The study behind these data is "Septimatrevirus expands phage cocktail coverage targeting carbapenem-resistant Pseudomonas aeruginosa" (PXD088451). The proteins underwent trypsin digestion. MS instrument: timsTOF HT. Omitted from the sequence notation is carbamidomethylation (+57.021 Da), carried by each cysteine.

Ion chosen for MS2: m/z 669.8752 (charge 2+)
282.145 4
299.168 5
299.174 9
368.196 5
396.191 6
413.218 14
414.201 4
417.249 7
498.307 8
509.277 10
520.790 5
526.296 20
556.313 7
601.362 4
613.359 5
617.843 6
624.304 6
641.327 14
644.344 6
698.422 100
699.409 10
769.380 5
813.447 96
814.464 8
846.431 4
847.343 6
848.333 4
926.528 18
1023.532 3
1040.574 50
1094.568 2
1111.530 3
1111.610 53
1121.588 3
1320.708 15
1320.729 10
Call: NLANIDPALIER (99%)
Modified residues: none; Calculated mass: 1337.7303 Da; Precursor error: +4.1 ppm; Intensity explained: 82%; Bond coverage: 7 of 11; Residues the ladder does not order: N1-L2, A8-L9, I10-R12
Fragment ions: b3-NH3 (282.145), b3 (299.174), b4-NH3 (396.191), b4 (413.218), internal-ANID (414.201), y3 (417.249), a5 (498.307), b5-NH3 (509.277), y9^2 (520.790), b5 (526.296), y10^2 (556.313), y5 (601.362), b6-NH3 (624.304), b6 (641.327), y6 (698.422), y7 (813.447), y8 (926.528), y9-NH3 (1023.532), y9 (1040.574), y10-NH3 (1094.568), y10 (1111.610)